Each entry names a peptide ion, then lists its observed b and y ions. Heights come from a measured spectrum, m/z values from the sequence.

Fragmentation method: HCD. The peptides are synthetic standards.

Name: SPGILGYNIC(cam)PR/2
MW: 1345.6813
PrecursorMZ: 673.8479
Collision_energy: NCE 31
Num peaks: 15
175.119 30 y1
185.092 100 b2
242.114 470 b3
272.172 60 y2
355.198 220 b4
432.202 90 y3
468.282 80 b5
545.286 50 y4
630.332 90 y11++
659.329 130 y5
822.393 170 y6
879.414 999 y7
992.498 929 y8
1105.582 80 y9
1162.604 210 y10

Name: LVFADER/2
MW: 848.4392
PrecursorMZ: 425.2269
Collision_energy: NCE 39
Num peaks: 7
175.119 270 y1
213.160 110 b2
304.162 999 y2
419.188 80 y3
490.226 150 y4
637.294 549 y5
736.362 100 y6

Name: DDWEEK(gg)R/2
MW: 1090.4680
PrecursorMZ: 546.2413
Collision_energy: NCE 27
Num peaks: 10
175.119 140 y1
231.061 140 b2
417.140 170 b3
417.257 210 y2
431.214 639 y5++
488.728 110 y6++
675.226 40 b5
675.342 999 y4
861.421 330 y5
917.364 30 b6

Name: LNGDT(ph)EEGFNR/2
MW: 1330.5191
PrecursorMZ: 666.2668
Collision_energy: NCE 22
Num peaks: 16
175.119 110 y1
228.134 619 b2
285.156 70 b3
289.162 200 y2
400.183 220 b4
436.230 60 y3
493.252 579 y4
552.703 220 y9++
609.725 829 y10++
622.294 460 y5
751.337 300 y6
839.282 130 b7
932.351 160 y7
1047.378 90 y8
1104.399 999 y9
1218.442 80 y10

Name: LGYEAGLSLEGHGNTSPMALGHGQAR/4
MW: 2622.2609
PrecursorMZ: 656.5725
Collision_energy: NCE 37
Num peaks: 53
171.113 220 b2
175.119 140 y1
246.156 50 y2
284.651 260 y5++
313.162 180 y6++
314.164 10 y9+++
334.176 110 b3
369.704 120 y7++
374.215 50 y3
405.222 90 y8++
431.236 480 y4
463.219 50 b4
470.743 40 y9++
511.916 20 y15+++
519.269 310 y10++
530.923 20 y16+++
534.256 20 b5
562.785 60 y11++
568.295 350 y5
573.938 20 y17+++
591.277 40 b6
611.632 10 y18+++
613.309 20 y12++
625.316 999 y6
640.643 50 y19+++
670.330 10 y13++
678.338 30 y20+++
697.345 40 y21+++
698.841 70 y14++
699.836 20 b14++
721.024 40 y22+++
738.401 480 y7
767.371 120 y15++
795.881 110 y16++
809.438 450 y8
837.400 10 y25+++
860.403 70 y17++
916.945 40 y18++
940.478 160 y9
960.461 120 y19++
1017.003 10 y20++
1028.494 10 b21++
1037.531 529 y10
1045.513 60 y21++
1081.032 40 y22++
1124.563 150 y11
1145.553 20 y23++
1225.611 60 y12
1339.654 50 y13
1396.675 110 y14
1398.665 40 b14
1533.734 10 y15
1590.755 20 y16

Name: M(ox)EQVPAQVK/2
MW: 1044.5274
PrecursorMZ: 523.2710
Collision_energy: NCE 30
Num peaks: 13
147.113 80 y1
246.181 60 y2
271.668 70 y5++
277.085 200 b2
374.240 40 y3
405.144 340 b3
445.277 50 y4
504.212 140 b4
542.330 999 y5
641.398 300 y6
769.457 190 y7
800.361 20 b7
898.499 80 y8

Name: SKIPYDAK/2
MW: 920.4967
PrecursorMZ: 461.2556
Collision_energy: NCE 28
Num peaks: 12
147.113 40 y1
216.134 490 b2
218.150 80 y2
329.218 390 b3
333.177 70 y3
353.692 10 y6++
417.740 30 y7++
496.240 40 y4
593.293 999 y5
704.361 20 b6
706.377 410 y6
775.398 10 b7

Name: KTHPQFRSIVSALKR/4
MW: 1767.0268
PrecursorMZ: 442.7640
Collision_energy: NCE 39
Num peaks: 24
175.119 999 y1
208.653 51 y3++
230.150 31 b2
244.171 41 y4++
287.687 51 y5++
303.214 268 y2
367.209 62 b3
416.298 288 y3
448.248 21 b7++
467.949 51 y12+++
487.335 175 y4
491.764 31 b8++
515.330 31 y9++
547.318 10 y14+++
548.307 62 b9++
574.367 422 y5
588.864 124 y10++
597.841 21 b10++
641.357 10 b11++
652.893 185 y11++
673.436 82 y6
701.420 710 y12++
786.520 10 y7
873.552 51 y8

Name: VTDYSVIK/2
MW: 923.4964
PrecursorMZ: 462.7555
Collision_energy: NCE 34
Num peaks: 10
147.113 440 y1
201.123 300 b2
260.197 559 y2
316.150 30 b3
359.265 160 y3
446.297 310 y4
566.246 120 b5
609.361 490 y5
724.388 789 y6
825.435 999 y7

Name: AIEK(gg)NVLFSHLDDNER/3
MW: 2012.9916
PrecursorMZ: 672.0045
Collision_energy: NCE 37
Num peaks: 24
175.119 300 y1
185.128 380 b2
304.162 60 y2
314.171 40 b3
418.204 609 y3
449.704 400 y7++
493.220 330 y8++
533.231 559 y4
556.309 40 b4
566.755 280 y9++
623.297 320 y10++
648.258 769 y5
670.352 30 b5
672.831 170 y11++
729.852 240 y12++
761.342 999 y6
850.921 120 y13++
898.401 599 y7
915.442 60 y14++
985.433 919 y8
1132.502 889 y9
1245.586 579 y10
1344.654 130 y11
1458.697 140 y12

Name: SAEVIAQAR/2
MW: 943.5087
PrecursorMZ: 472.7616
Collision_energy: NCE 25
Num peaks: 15
159.076 370 b2
175.119 100 y1
246.156 100 y2
279.672 70 y5++
288.119 609 b3
329.206 10 y6++
374.215 150 y3
387.187 300 b4
393.727 40 y7++
445.252 709 y4
500.271 70 b5
558.336 999 y5
571.309 20 b6
657.404 559 y6
786.447 370 y7

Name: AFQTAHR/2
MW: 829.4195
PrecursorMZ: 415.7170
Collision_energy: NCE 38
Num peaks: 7
175.119 999 y1
219.113 130 b2
312.178 230 y2
383.215 320 y3
484.263 919 y4
612.321 719 y5
759.390 30 y6